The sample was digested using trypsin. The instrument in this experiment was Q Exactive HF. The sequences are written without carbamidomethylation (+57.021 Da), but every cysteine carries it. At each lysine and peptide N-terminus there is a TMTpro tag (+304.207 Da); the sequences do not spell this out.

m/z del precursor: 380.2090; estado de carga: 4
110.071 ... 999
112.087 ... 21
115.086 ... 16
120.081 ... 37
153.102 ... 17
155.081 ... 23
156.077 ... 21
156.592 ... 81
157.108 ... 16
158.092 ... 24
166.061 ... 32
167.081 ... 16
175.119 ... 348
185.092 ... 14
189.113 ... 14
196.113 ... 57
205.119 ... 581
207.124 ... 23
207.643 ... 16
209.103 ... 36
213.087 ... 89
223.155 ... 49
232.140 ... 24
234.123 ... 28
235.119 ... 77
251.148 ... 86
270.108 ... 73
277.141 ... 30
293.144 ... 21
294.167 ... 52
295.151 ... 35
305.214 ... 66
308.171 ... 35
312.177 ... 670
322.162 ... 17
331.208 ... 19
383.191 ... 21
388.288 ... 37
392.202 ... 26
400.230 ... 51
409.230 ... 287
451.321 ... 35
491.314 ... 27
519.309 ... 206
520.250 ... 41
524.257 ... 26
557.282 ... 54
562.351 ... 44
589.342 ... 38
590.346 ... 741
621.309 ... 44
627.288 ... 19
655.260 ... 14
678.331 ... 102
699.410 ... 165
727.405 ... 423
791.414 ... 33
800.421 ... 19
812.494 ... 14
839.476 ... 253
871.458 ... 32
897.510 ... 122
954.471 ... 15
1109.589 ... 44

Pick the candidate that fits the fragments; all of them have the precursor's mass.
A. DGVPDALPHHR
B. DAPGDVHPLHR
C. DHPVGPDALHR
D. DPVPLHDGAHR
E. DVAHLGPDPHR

Which one? E, DVAHLGPDPHR.

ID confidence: 99%
Fragment ions: 110.071 is immonium H, 112.087 is immonium R-NH3, 155.081 is internal-GP, 156.592 is y2++, 157.108 is y1-H2O+, 158.092 is y1-NH3+, 175.119 is y1+, 185.092 is internal-PD-CO, 205.119 is y3++, 207.124 is internal-PH-CO, 209.103 is internal-AH, 213.087 is internal-PD, 223.155 is internal-HL-CO, 235.119 is internal-PH, 251.148 is internal-HL, 270.108 is internal-GPD, 294.167 is y2-H2O+, 295.151 is y2-NH3+, 305.214 is whole tag, 308.171 is internal-VAH, 312.177 is y2+, 383.191 is internal-LGPD, 392.202 is y3-NH3+, 409.230 is y3+, 491.314 is a2+, 519.309 is b2+, 524.257 is y4+, 562.351 is a3+, 590.346 is b3+, 621.309 is y5+, 678.331 is y6+, 699.410 is a4+, 727.405 is b4+, 791.414 is y7+, 897.510 is b6+, 1109.589 is b8+